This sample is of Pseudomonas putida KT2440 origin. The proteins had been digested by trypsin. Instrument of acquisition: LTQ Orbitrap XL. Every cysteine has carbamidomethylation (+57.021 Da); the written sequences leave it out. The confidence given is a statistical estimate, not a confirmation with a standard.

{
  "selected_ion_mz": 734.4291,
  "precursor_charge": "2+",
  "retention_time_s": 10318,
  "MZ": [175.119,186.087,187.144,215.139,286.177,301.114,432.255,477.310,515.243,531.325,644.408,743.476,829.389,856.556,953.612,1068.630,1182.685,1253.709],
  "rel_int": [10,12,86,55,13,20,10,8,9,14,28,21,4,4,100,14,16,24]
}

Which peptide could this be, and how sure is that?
{"TLANDPIVIVSAVR": "highly likely"}

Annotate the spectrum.
175.119: y(1), 186.087: int. AN, 187.144: a(2), 215.139: b(2), 286.177: b(3), 301.114: int. AND, 432.255: y(4), 477.310: y(9)++, 515.243: b(5), 531.325: y(5), 644.408: y(6), 743.476: y(7), 856.556: y(8), 953.612: y(9), 1068.630: y(10), 1182.685: y(11), 1253.709: y(12)

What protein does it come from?
Acetyl-CoA acetyltransferase (PP_2215, Q88KS4), residues 2 to 15.

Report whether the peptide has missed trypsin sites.
No missed cleavages.

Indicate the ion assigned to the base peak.
m/z: 953.612 | Ion: y(9) | Description: the last 9 residues (PIVIVSAVR), charge 1+

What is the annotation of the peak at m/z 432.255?
mz=432.255; ion=y(4); description=the last 4 residues (SAVR), charge 1+